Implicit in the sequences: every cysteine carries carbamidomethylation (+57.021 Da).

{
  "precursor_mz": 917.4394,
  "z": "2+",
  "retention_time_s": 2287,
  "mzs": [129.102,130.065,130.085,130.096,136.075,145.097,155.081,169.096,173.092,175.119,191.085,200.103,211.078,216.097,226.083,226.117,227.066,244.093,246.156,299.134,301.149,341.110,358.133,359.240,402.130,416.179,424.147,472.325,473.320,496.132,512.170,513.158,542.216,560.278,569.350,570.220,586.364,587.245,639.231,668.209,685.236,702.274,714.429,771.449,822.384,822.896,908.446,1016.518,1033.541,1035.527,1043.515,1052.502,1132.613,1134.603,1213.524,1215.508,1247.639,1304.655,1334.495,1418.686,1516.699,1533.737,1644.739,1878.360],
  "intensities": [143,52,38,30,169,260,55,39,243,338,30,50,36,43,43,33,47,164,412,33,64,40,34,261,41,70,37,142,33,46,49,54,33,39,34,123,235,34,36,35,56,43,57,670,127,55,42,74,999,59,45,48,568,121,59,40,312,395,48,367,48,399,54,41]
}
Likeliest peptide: TAQDNGDVDFGQNLIAR [99%]
Mods: none; Error: -0.6 ppm; Backbone bonds with an ion: 14 of 16; Residues the ladder does not order: T1-A2, D9-F10
Explained peaks: 175.119: y1, 246.156: y2, 359.240: y3, 472.325: y4, 586.364: y5, 714.429: y6, 771.449: y7, 1033.541: y9, 1132.613: y10, 1247.639: y11, 1304.655: y12, 1418.686: y13, 1533.737: y14, 173.092: b2, 301.149: b3, 416.179: b4, 587.245: b6, 702.274: b7, 1016.518: y9-NH3, 1516.699: y14-NH3, 822.384: y15-H2O++, 822.896: y15-NH3++, 155.081: b2-H2O, 570.220: b6-NH3, 685.236: b7-NH3, 145.097: a2, 908.446: p-H2O++, 200.103: internal AQ, 216.097: internal QD-CO, 244.093: internal QD

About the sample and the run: Digestion enzyme: trypsin. The experiment used HCD for fragmentation.